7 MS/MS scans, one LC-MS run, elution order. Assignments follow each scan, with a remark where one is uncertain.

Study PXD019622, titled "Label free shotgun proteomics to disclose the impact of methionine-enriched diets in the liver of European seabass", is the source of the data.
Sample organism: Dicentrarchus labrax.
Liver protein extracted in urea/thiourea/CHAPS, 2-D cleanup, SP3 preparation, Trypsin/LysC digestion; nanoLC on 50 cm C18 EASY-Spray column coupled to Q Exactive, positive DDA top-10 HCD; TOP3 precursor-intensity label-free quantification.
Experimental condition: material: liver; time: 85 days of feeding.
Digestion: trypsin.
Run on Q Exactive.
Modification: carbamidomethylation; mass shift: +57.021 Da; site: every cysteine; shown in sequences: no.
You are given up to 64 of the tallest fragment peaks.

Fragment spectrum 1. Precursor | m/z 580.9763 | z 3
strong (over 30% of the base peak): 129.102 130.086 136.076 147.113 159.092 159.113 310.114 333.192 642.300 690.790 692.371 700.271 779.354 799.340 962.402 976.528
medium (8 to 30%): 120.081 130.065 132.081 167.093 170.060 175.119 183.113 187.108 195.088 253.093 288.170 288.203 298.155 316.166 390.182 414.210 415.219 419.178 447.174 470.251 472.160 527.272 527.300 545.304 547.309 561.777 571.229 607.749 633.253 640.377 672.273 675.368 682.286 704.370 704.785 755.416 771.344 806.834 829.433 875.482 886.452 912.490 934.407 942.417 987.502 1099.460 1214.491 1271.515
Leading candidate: not identified

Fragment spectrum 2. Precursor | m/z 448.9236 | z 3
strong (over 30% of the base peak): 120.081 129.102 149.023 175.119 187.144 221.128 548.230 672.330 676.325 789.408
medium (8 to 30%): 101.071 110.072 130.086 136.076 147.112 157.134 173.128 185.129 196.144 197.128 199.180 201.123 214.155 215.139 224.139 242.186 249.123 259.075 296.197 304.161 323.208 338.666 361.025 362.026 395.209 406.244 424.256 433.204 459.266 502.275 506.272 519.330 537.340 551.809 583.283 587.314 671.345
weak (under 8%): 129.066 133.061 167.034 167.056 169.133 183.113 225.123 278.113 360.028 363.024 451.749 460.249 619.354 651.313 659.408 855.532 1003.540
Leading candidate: no reliable match

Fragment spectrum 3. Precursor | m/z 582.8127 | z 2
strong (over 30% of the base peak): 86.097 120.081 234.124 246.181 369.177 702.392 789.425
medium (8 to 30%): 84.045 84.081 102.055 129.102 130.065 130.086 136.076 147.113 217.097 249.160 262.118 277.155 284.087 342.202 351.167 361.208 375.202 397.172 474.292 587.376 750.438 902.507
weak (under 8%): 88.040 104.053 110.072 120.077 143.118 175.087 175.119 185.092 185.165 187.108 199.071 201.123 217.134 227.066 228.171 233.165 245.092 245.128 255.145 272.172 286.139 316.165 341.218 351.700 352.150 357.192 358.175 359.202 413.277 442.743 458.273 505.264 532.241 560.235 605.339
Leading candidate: none found

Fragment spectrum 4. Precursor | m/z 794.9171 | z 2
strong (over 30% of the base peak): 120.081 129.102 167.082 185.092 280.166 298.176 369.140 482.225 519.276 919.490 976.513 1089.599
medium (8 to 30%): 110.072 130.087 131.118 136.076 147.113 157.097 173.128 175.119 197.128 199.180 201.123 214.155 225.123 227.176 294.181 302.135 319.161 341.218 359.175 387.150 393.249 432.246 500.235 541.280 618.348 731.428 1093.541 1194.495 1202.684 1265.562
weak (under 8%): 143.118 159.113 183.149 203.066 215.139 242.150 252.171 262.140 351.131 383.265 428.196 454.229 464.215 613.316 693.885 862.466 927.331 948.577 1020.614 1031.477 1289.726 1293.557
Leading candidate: no reliable match

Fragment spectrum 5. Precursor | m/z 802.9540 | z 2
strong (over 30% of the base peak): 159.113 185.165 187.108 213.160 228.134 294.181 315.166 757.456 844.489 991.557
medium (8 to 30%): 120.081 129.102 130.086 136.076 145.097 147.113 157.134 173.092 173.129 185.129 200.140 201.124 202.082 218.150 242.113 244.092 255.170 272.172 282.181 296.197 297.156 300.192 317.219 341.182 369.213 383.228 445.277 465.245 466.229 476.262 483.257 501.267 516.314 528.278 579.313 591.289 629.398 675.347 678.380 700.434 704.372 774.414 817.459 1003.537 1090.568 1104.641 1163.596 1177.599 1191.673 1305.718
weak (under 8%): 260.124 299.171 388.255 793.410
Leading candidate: none found

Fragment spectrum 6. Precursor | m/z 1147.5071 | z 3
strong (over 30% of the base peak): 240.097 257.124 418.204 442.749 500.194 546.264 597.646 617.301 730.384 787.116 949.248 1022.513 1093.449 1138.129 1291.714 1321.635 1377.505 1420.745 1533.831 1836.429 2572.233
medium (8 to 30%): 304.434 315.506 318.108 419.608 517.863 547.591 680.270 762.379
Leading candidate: unidentified

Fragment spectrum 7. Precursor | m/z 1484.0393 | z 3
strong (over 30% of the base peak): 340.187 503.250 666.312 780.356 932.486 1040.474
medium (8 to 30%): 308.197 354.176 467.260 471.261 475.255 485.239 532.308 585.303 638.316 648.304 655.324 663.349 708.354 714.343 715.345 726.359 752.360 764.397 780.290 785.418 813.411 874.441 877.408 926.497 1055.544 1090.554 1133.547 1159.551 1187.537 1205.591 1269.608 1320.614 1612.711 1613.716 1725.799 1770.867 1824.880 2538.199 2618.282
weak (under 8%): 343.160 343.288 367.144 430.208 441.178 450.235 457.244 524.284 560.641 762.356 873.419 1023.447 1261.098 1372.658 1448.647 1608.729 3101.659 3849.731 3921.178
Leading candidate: unassigned